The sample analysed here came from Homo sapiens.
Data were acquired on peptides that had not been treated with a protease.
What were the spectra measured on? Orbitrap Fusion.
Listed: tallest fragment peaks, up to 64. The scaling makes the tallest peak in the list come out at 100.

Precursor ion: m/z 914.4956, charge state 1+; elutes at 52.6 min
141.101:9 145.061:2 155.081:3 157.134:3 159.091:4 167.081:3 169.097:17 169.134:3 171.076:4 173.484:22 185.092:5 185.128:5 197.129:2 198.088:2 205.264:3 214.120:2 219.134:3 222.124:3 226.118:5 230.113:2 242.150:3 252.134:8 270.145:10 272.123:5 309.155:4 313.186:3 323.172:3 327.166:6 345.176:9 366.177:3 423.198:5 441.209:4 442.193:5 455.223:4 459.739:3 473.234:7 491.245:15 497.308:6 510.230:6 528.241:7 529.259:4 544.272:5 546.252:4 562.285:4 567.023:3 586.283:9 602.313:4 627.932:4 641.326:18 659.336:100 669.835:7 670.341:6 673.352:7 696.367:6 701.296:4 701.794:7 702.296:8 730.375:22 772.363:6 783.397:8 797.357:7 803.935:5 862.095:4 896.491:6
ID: ALAPATGGGSL
Chance of being right: 99%
Modified residues: none
Monoisotopic mass: 913.4869 Da
Bond coverage: 6 of 10
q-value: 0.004
Protein match: Apolipoprotein L6 (APOL6, Q9BWW8)
Protein positions: 97-107
Taxon: Homo sapiens
Neutral mass: 913.488 Da
Ions assigned:
y2: 219.134
y6: 491.245
y7: 562.285
y8: 659.336
y9: 730.375
b2: 185.128
b9: 696.367
b10: 783.397
y6-H2O: 473.234
y7-H2O: 544.272
y8-H2O: 641.326
a2: 157.134
parent-H2O: 896.491
AP-CO internal: 141.101
GS internal: 145.061
AP internal: 169.097
ATG internal: 230.113
PAT-H2O internal: 252.134
PAT internal: 270.145
PATG internal: 327.166
PATGGG internal: 441.209